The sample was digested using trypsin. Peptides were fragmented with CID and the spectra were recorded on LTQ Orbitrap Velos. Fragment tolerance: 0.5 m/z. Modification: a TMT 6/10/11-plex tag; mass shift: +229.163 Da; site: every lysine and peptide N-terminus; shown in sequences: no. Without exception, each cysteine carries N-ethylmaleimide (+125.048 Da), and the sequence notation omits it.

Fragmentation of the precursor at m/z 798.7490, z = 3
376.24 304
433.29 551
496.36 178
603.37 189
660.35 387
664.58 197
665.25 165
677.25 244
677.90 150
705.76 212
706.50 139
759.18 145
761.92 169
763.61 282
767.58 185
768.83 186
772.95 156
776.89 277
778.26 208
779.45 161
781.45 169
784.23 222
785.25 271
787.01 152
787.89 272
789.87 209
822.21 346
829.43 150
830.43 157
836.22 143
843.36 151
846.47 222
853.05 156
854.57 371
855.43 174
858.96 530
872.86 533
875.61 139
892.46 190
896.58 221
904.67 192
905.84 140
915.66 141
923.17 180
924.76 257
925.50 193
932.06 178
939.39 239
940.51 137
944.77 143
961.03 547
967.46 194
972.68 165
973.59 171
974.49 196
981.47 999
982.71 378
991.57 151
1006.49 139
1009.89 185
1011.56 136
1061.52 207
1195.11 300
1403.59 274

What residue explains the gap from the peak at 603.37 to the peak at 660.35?
The gap amounts to 56.98; the matching residue is glycine (G) at residue mass 57.02.

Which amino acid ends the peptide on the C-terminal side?
It is lysine (K).

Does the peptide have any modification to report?
Nope.

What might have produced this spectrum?
1) VDTIGQMSCNPSFGGIGK (confidence 0.99)

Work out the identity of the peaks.
376.24 [y1], 433.29 [y2], 496.36 [y8 2+], 603.37 [y4], 660.35 [y5], 843.36 [b6], 858.96 [b13-H2O 2+], 896.58 [b14 2+], 973.59 [y8-H2O], 974.49 [b7], 981.47 [b16 2+], 991.57 [y8], 1009.89 [b17 2+], 1061.52 [b8], 1403.59 [b10]

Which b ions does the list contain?
b6, b7, b8, b10, b14, b16 and b17.

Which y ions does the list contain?
y1, y2, y4, y5 and y8.

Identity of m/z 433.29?
The peak at m/z 433.29 is assigned to y2, which represents the last 2 residues (GK), charge 1+.